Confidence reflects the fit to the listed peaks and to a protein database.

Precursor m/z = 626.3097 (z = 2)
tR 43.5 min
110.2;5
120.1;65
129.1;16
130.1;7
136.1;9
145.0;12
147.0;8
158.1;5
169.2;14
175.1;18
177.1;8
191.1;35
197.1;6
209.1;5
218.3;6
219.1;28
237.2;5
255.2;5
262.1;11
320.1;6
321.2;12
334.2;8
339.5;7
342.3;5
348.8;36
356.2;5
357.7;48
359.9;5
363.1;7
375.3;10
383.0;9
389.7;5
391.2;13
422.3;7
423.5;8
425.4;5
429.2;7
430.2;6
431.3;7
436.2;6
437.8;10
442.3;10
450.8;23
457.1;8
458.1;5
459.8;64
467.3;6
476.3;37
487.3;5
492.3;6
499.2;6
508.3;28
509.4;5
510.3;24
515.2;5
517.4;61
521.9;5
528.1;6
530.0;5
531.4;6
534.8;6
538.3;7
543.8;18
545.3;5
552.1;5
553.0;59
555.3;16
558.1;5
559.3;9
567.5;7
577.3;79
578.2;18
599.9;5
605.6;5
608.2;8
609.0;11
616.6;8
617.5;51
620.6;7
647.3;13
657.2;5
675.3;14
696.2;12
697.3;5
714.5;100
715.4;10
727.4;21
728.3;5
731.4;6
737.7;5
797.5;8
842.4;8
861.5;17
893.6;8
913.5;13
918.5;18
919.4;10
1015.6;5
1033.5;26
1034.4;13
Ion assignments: imm. H (110.2) | y1-NH3 (158.1) | y1 (175.1) | a2 (191.1) | b2 (219.1) | y2 (262.1) | b3 (334.2) | y6++ (357.7) | a4 (363.1) | y3 (375.3) | b4 (391.2) | y8++ (459.8) | y4 (476.3) | y9++ (517.4) | b5 (538.3) | y10++ (553.0) | y5-H2O (559.3) | y5 (577.3) | y5 isotope (578.2) | precursor-H2O++ (617.5) | a6 (647.3) | b6-H2O (657.2) | b6 (675.3) | y6 (714.5) | y6 isotope (715.4) | y7 (861.5) | y8 (918.5) | y8 isotope (919.4) | y9-H2O (1015.6) | y9 (1033.5) | y9 isotope (1034.4)
Shortlist:
* FADGFHTTLSR	99%
Mods: none | Explained intensity: 55% | Bonds covered: 10 of 10 | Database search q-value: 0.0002 | Residues whose order the peaks leave open: none

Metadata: Species in the dataset: Rhizobium sp. Leaf68 and Sphingomonas sp. Leaf257. Protein cleavage by trypsin. Spectra were acquired by HCD fragmentation; the instrument was Orbitrap Fusion. Fragment m/z values are accurate only to about 0.5.